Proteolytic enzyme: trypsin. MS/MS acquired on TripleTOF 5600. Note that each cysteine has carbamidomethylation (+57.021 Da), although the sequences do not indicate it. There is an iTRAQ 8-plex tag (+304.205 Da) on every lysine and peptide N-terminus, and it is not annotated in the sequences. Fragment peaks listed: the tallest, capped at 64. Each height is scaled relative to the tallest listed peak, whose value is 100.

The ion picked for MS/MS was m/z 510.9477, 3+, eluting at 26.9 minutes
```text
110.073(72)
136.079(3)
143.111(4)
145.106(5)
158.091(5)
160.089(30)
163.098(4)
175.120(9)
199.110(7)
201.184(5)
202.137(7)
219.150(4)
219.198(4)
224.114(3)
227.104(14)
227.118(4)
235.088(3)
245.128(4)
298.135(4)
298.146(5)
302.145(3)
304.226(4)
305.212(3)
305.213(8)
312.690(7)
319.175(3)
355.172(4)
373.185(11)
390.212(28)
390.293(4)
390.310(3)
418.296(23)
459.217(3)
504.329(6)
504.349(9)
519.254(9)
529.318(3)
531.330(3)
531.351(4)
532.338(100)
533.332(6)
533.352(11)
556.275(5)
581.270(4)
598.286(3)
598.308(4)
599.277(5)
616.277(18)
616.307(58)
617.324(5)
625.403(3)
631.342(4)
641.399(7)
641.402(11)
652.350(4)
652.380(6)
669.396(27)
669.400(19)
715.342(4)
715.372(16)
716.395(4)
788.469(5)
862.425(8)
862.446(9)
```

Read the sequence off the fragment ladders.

Precursor: m/z 510.9477; charge: 3+; neutral mass: 1529.821 Da.

y ladder as read from the C-terminus, with water plus a proton (19.018) as the base:
y1 175.120: +156.102 = R
y3 319.175: +144.055 = a gap (could be G + S, in either order)
y4 390.212: +71.037 = A
y5 519.254: +129.042 = E
y6 616.307: +97.053 = P
y7 715.372: +99.065 = V
y8 862.446: +147.074 = F
From the last y ion to the whole peptide (MH+): 668.38 = residues not identified by this step

For the b series, read from the N-terminus and start from a proton (1.007):
b1 418.296: +417.289 = L/I with the terminal +304.21
b2 532.338: +114.042 = N
b3 669.400: +137.062 = H

The steps fix LNHFVPEA<gap 144.055>R, where a mass stands for residues that they leave open. L = Leu or Ile.

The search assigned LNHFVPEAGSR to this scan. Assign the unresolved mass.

GS accounts for the 144.055 gap (calc. 144.053).
The peptide's calculated mass is 1529.826 Da.

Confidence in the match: 0.99
Peak assignments: 532.338 [b2+], 110.073 [H immonium], 616.307 [y6+], 160.089 [y3++], 390.212 [y4+], 418.296 [b1+], 669.400 [b3+], 715.372 [y7+], 227.104 [int PE], 373.185 [y4-NH3+], 641.402 [a3+], 504.349 [a2+], 519.254 [y5+], 862.446 [y8+], 175.120 [y1+], 305.213 [intact tag], 199.110 [int PE-CO], 652.380 [b3-NH3+], 599.277 [y6-NH3+], 158.091 [y1-NH3+], 245.128 [y2-NH3+], 598.286 [y6-H2O+], 302.145 [y3-NH3+], 319.175 [y3+]